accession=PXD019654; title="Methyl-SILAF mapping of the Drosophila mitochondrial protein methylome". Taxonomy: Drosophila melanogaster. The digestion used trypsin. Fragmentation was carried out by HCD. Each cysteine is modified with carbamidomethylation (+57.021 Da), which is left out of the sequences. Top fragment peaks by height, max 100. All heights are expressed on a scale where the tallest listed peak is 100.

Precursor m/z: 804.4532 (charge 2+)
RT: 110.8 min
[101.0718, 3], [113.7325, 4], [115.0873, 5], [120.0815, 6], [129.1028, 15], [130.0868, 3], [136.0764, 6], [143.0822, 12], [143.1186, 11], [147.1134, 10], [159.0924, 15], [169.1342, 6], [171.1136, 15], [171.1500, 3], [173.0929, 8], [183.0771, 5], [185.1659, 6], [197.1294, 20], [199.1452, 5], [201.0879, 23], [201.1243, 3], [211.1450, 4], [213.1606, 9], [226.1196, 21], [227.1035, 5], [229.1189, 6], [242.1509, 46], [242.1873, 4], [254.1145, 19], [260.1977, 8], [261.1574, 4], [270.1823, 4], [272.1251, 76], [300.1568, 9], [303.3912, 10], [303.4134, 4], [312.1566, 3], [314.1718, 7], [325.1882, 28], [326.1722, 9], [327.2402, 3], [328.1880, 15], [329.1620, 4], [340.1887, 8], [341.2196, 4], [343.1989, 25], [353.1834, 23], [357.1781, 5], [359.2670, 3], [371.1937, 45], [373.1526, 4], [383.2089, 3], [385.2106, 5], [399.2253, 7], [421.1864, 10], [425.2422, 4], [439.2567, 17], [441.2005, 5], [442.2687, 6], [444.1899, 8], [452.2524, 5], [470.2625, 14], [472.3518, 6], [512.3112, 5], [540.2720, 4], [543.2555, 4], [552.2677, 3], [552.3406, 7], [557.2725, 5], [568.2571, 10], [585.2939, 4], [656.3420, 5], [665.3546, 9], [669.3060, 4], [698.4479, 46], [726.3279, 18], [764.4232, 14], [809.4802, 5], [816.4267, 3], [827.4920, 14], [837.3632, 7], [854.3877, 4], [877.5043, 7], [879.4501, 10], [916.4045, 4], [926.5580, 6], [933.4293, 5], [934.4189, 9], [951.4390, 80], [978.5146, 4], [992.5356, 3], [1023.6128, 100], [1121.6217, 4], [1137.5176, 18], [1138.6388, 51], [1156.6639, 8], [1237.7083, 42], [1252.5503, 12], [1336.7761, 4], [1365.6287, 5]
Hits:
- EAAVVDPVEPELVIK (high, 99%)
Chemical formula: C73H122N16O24 | Bond coverage: 12 of 14 | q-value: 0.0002 | Stretches of unproven order: E1-A2, P10-E11
Ion assignments:
1023.6128	y9
272.1251	b3
1138.6388	y10
698.4479	y6
242.1509	int AAV
371.1937	b4
1237.7083	y11
343.1989	a4
353.1834	b4-18
201.0879	b2
197.1294	int PV
254.1145	b3-18
439.2567	int PELV
129.1028	y1-18
171.1136	int AV
827.4920	y7
470.2625	b5
143.0822	int AA
143.1186	int AV-28
147.1134	y1
665.3546	int PVEPEL
326.1722	int PVE
213.1606	int LV
173.0929	a2
340.1887	int PEL
260.1977	y2
552.3406	int PELVI
314.1718	int VVD
442.2687	a5
229.1189	int VE
926.5580	y8
185.1659	int LV-28
472.3518	y4
169.1342	int PV-28
512.3112	y9^2
115.0873	int AA-28
452.2524	b5-18
227.1035	int EP
385.2106	int AVVD
183.0771	b2-18
809.4802	y7-18
441.2005	int DPVE
199.1452	int VV
585.2939	b6
270.1823	int AVV
242.1873	y2-18
341.2196	int AAVV
1121.6217	y10-17
1336.7761	y12
130.0868	y1-17
201.1243	int VE-28
359.2670	y3
312.1566	int VDP
552.2677	int PVEPE
171.1500	int VV-28